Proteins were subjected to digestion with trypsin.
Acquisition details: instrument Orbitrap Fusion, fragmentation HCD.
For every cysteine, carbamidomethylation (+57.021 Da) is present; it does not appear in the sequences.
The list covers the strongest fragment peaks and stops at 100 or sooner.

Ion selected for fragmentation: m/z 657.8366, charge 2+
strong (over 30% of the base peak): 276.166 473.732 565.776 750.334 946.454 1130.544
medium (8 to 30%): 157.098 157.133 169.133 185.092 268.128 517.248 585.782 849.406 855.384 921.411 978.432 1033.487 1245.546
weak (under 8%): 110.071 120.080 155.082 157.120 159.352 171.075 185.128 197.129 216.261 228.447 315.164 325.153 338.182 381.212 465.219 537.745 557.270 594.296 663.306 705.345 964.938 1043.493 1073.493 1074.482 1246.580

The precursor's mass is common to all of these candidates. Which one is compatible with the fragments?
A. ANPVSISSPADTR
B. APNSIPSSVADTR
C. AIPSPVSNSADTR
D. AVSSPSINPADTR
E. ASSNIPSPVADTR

The answer is C. A count of matched b and y ions gives 1 for A, 1 for B, 11 for C, 1 for D and 1 for E.

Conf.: 99%
Fragment matches:
y(9) 2+ 473.732
y(9) 946.454
y(11) 2+ 565.776
y(7) 750.334
y(2) 276.166
y(11) 1130.544
int PS 185.092
a(2) 157.133
int PS-CO 157.098
y(10) 1033.487
y(10) 2+ 517.248
y(8) 849.406
int PV-CO 169.133
b(2) 185.128
int PV 197.129
int PSPV 381.212
y(9)-NH3 2+ 465.219
y(6) 663.306